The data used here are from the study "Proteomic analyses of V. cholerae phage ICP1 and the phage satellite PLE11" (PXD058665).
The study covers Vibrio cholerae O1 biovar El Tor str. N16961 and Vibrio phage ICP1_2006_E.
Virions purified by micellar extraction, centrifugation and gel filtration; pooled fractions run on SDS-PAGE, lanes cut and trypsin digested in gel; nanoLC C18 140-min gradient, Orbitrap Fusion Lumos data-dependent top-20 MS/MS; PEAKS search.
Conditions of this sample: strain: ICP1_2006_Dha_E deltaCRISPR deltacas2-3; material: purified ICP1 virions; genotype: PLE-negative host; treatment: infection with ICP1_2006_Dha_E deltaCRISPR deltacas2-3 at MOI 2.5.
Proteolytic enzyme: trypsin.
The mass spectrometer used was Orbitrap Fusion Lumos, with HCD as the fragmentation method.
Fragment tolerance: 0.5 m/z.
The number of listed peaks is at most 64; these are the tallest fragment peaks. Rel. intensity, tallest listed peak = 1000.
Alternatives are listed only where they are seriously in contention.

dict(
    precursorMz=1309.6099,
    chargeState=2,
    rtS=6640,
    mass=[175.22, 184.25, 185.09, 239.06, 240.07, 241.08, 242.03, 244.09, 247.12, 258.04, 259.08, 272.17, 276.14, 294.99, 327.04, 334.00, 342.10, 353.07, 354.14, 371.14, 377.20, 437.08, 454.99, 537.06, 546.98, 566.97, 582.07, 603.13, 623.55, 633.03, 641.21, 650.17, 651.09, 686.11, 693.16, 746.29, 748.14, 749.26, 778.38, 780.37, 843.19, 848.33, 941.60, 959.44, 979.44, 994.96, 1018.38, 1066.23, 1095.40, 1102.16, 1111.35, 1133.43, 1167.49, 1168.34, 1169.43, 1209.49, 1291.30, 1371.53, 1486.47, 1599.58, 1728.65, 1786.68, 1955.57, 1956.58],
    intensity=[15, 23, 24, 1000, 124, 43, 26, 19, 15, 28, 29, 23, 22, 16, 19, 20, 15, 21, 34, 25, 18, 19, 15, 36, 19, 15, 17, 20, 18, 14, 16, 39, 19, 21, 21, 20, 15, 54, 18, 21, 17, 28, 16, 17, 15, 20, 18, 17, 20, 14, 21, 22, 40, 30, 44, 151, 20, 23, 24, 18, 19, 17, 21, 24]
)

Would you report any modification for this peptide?
Yes, the following: oxidation on M7 and carbamidomethylation on C20.

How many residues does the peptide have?
Its length is 23 residues.

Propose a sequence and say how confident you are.
QEIIDSM[+15.9949]GENNGFTSMVVLC[+57.0215]TTR
Confidence: 99%
Could also be: n/a

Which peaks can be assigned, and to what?
749.26 -> y6 | 1167.49 -> y10 | 650.17 -> y5 | 537.06 -> y4 | 354.14 -> b3-NH3 | 1168.34 -> y10+i | 259.08 -> y2-NH3 | 848.33 -> y7 | 371.14 -> b3 | 1371.53 -> y12 | 276.14 -> y2 | 1133.43 -> b10 | 353.07 -> b3-H2O | 651.09 -> y5+i | 979.44 -> y8

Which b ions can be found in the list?
b3 and b10.

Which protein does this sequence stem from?
Putative major head protein (ORF122, F1D1E5, Vibrio phage), residues 189 to 211.

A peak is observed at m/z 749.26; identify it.
Identity of m/z 749.26: y6 - the last 6 residues (VLCTTR), charge 1+.

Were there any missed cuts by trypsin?
Missed cleavages: none.